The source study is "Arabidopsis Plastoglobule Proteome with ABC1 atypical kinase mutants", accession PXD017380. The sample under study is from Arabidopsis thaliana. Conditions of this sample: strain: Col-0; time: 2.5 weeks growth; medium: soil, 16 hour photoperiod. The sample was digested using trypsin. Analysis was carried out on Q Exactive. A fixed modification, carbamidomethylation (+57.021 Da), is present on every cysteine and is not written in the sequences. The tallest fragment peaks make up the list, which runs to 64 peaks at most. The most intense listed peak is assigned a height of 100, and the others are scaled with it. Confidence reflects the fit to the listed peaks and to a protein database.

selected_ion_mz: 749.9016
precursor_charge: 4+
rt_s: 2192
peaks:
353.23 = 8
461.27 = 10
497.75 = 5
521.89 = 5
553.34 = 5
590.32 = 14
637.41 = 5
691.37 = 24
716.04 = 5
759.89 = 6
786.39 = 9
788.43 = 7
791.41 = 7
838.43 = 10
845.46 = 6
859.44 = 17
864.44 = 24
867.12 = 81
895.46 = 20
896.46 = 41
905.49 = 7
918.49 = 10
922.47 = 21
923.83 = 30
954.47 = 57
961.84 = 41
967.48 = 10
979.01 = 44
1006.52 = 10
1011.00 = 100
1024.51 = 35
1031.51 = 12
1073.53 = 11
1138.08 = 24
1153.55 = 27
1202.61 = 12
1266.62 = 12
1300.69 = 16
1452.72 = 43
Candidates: {"INGLPVKEVITDHKWLEEGFTESVQK": "very high, 99%"}
Modified residues: none
Molecular formula: C136H214N34O42
Precursor mass error: +3.9 ppm
Backbone bonds with an ion: 16 of 25
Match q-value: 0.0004
Measured neutral mass: 2995.577 Da
Order not fixed by the main ion series: G3-L4, P5-K7, V9-I10, T11-D12, H13-K14, S23-K26
Fragment ions:
  867.12 y22+++
  1452.72 y12
  961.84 y25+++
  1024.51 y9
  923.83 y24+++
  1153.55 y10
  1138.08 y19++
  691.37 y6
  895.46 y8
  859.44 y14++
  590.32 y5
  1266.62 y11
  1073.53 y18++
  967.48 y16++
  838.43 y7
  461.27 y4
  353.23 b7-NH3++
  716.04 y18+++